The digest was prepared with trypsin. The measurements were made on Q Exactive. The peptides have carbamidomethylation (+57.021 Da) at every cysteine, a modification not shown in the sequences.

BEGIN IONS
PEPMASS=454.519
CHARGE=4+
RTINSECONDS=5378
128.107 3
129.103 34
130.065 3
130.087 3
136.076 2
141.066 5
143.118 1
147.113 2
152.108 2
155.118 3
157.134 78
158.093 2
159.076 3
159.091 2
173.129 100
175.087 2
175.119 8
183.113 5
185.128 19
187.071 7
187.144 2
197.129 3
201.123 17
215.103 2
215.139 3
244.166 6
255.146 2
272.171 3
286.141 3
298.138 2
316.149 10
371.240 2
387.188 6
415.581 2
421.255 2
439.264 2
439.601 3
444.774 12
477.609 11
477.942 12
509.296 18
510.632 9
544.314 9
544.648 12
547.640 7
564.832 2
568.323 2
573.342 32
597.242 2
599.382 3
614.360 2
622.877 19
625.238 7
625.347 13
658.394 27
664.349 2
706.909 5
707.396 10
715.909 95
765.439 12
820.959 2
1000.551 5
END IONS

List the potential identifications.
#1 ALTVDAVKEFLTRVPR, 99%

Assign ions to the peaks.
a2 (157.134), y1-17 (158.093), int. DA-28 (159.076), int. TV-28 (173.129), y1 (175.119), int. TV-18 (183.113), b2 (185.128), int. DA (187.071), int. LT-28 (187.144), int. VP (197.129), int. TV (201.123), int. VD (215.103), int. LT (215.139), y2-17 (255.146), y2 (272.171), int. VDA (286.141), int. TVD-18 (298.138), int. TVD (316.149), y3 (371.240), int. TVDA (387.188), y11^3 (439.264), y11^3 13C (439.601), y7^2 (444.774), y12^3 (477.609), y12^3 13C (477.942), y8^2 (509.296), y13^3 (510.632), y14^3 (544.314), y14^3 13C (544.648), y9-17^2 (564.832), y9^2 (573.342), y10-17^2 (614.360), y10^2 (622.877), y11^2 (658.394), y12-18^2 (706.909), y12-17^2 (707.396), y12^2 (715.909), y13^2 (765.439), y8-17 (1000.551)